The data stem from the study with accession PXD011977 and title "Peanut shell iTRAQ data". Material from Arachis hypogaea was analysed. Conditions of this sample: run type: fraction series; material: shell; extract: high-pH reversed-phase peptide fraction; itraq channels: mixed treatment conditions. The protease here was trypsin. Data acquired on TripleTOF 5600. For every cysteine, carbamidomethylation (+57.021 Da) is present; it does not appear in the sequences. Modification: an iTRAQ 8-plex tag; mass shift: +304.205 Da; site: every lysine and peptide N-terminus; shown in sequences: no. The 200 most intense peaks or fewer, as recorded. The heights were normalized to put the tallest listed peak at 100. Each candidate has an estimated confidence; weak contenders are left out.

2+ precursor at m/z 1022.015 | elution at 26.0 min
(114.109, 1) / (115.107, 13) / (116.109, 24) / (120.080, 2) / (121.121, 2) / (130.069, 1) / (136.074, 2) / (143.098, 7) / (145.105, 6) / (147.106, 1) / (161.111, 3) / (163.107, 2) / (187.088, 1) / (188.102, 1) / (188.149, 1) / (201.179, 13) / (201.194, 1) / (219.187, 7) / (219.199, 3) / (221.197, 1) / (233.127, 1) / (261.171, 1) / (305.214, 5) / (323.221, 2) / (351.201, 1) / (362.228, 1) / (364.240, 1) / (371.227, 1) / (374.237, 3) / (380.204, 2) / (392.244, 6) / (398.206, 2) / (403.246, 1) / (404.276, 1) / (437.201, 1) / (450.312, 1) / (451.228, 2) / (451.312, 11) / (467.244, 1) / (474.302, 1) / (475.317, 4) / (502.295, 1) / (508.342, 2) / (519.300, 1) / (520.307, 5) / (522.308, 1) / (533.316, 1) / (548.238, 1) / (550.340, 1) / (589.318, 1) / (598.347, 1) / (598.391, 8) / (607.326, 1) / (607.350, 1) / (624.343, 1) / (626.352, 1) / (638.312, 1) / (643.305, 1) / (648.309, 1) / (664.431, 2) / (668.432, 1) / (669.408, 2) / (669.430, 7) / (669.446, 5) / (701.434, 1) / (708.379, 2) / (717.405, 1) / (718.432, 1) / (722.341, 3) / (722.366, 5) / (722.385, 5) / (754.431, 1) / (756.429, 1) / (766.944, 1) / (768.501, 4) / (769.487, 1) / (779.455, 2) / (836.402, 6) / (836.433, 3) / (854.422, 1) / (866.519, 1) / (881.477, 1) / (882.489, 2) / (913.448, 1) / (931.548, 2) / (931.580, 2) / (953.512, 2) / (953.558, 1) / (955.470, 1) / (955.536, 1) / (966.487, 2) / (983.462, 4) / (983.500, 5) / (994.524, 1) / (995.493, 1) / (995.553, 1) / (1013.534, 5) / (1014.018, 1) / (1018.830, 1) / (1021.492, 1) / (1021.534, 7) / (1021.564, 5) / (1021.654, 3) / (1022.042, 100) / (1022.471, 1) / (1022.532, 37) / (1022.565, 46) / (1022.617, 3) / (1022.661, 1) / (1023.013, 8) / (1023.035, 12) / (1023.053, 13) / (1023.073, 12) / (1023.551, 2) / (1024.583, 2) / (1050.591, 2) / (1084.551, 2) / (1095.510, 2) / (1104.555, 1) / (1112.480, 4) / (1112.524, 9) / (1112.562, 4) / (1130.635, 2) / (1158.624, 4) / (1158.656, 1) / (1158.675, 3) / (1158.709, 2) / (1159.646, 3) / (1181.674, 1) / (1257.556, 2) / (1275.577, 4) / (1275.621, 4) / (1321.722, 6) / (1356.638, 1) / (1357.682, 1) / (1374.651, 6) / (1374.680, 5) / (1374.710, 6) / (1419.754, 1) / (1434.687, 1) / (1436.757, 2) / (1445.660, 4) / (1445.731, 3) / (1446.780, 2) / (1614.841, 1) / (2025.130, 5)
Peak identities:
mz,ion
114.109,reporter
115.107,reporter
116.109,reporter
121.121,reporter
136.074,imm Y
305.214,tag ion
392.244,b1
451.312,y1
502.295,b2-H2O
520.307,b2
589.318,b3-H2O
598.391,y2
607.326,b3
669.430,y3
722.366,b4
768.501,y4
836.402,b5
931.548,y5
983.462,b6
1013.534,precursor-NH3²⁺
1022.042,precursor²⁺
1095.510,b7-NH3
1112.524,b7
1257.556,b8-H2O
1275.577,b8
1321.722,y8
1356.638,b9-H2O
1374.651,b9
1436.757,y9
1445.660,b10
Likeliest peptide: SQSDNFEYVAFK [almost certain]
Mods: only the fixed ones; Cleavages seen: 11 of 11; Stretches of unproven order: none